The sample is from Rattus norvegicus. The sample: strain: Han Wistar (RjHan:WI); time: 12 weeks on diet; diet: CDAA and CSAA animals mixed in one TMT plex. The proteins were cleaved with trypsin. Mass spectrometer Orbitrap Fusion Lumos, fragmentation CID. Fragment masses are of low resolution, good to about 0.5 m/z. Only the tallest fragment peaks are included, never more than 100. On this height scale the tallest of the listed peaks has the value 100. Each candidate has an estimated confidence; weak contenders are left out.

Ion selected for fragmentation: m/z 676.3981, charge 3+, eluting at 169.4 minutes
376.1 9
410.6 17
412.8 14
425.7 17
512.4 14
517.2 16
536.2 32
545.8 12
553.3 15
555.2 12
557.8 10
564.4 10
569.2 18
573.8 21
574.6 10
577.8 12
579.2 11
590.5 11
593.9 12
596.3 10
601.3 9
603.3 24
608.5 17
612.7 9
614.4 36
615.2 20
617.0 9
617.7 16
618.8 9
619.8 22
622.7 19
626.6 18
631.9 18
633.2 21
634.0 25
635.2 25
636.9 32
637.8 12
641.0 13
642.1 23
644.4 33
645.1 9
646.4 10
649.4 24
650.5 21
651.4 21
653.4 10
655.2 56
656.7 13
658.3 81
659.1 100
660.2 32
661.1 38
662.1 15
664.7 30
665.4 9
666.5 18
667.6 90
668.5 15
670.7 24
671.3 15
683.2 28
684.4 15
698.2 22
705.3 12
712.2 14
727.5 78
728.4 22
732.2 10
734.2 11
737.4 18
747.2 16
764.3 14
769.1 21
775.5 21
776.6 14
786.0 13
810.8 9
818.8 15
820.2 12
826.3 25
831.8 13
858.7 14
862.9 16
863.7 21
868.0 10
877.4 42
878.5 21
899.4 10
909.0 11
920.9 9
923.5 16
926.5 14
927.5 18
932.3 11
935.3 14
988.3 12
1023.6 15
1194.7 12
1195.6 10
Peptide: (tmt)-TVALLPVVQGHFC(cam)K(tmt)
ID confidence: high
Calculated monoisotopic mass: 2026.1803 Da; Share of listed intensity explained: 14%; Backbone bonds with an ion: 5 of 13; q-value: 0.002; Neutral mass: 2026.172 Da; Stretches of unproven order: T1-L4, P6-Q9, G10-H11, C13-K14
Ions assigned: 536.2 [y2], 683.2 [y3], 877.4 [y5], 614.4 [b4], 727.5 [b5], 684.4 [y3 isotope], 728.4 [b5 isotope], 878.5 [y5 isotope]